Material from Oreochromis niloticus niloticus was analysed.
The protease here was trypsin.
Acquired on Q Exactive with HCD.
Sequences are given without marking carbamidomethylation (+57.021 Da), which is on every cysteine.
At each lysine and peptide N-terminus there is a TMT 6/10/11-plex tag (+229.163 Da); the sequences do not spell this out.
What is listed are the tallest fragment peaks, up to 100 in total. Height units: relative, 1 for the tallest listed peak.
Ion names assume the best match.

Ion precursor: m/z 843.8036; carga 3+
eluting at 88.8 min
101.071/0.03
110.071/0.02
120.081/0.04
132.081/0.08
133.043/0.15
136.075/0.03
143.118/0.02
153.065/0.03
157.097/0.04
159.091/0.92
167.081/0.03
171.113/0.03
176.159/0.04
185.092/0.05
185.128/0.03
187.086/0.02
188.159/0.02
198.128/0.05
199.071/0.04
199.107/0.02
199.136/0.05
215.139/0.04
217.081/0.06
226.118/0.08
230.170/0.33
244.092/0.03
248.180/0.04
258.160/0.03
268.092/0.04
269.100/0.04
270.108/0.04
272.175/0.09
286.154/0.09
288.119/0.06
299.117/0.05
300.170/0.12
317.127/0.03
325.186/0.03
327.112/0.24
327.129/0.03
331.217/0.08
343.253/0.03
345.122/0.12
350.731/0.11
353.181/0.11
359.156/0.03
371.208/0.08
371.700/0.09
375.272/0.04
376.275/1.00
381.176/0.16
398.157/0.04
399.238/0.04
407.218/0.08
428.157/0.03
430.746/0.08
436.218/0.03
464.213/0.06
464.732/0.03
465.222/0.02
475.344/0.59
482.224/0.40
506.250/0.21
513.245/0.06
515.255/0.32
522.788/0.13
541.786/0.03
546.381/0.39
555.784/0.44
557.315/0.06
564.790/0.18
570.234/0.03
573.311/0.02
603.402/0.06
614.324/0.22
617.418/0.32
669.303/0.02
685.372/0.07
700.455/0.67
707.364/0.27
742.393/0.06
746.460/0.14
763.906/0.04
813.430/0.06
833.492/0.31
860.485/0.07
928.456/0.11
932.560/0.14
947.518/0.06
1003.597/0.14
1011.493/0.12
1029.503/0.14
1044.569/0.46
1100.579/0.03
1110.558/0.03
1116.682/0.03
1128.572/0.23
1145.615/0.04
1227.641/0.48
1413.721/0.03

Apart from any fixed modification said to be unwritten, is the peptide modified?
No reportable modification.

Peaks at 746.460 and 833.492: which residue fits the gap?
The two peaks differ by 87.032; this matches serine (S), residue mass 87.032.

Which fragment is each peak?
| m/z | ion |
|---|---|
| 376.275 | y1 |
| 475.344 | y2 |
| 546.381 | y3 |
| 617.418 | y4 |
| 746.460 | y5 |
| 833.492 | y6 |
| 932.560 | y7 |
| 1003.597 | y8 |
| 1116.682 | y9 |
| 331.217 | b1 |
| 557.315 | b3 |
| 685.372 | b4 |
| 742.393 | b5 |
| 813.430 | b6 |
| 928.456 | b7 |
| 1029.503 | b8 |
| 1128.572 | b9 |
| 1227.641 | b10 |
| 1413.721 | b11 |
| 1011.493 | b8-H2O |
| 1110.558 | b9-H2O |
| 1100.579 | a9 |
| 143.118 | int(AV-CO) |
| 171.113 | int(AV) |
| 185.128 | int(LA) |
| 199.071 | int(DT-H2O) |
| 217.081 | int(DT) |
| 244.092 | int(GAD) |
| 258.160 | int(VW-CO) |
| 270.108 | int(ADT-H2O) |
| 272.175 | int(WL-CO) |
| 286.154 | int(VW) |
| 288.119 | int(ADT) |
| 300.170 | int(WL) |
| 359.156 | int(SEAA) |
| 371.208 | int(WLA) |
| 399.238 | int(VWL) |
| 101.071 | immonium Q |
| 159.091 | immonium W |
| 230.170 | whole tag |

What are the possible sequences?
#1 TPEQGADTVVWLAVSEAAVK	confident